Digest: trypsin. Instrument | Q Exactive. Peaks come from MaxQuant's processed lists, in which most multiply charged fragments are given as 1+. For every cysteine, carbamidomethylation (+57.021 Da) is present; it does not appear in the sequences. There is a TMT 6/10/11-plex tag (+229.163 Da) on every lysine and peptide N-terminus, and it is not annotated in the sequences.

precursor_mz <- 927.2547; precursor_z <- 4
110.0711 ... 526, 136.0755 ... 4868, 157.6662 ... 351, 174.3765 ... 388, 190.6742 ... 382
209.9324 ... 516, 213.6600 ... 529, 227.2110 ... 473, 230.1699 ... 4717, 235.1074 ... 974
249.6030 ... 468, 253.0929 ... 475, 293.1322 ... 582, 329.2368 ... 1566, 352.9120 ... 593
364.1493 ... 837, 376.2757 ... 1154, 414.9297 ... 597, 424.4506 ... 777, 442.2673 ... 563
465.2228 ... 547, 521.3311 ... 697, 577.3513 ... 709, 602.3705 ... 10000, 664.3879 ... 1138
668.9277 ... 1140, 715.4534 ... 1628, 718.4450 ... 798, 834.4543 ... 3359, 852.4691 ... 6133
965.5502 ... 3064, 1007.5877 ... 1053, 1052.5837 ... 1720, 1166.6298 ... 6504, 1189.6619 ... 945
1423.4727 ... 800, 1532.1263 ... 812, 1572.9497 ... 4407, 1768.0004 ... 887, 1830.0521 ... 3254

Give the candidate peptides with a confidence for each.
1. VFTSSTISGGYAEYALAADHTVYKLPEK [0.99]

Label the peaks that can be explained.
110.0711 [imm(H)] | 136.0755 [imm(Y)] | 230.1699 [intact tag] | 235.1074 [internal-YA] | 253.0929 [internal-DH] | 329.2368 [b1] | 364.1493 [internal-YAE] | 376.2757 [y1] | 521.3311 [internal-YK] | 577.3513 [b3] | 602.3705 [y3] | 664.3879 [b4] | 715.4534 [y4] | 718.4450 [y8++] | 834.4543 [b6-H2O] | 852.4691 [b6] | 965.5502 [b7] | 1007.5877 [y14++] | 1052.5837 [b8] | 1166.6298 [b10] | 1572.9497 [y9] | 1830.0521 [y12]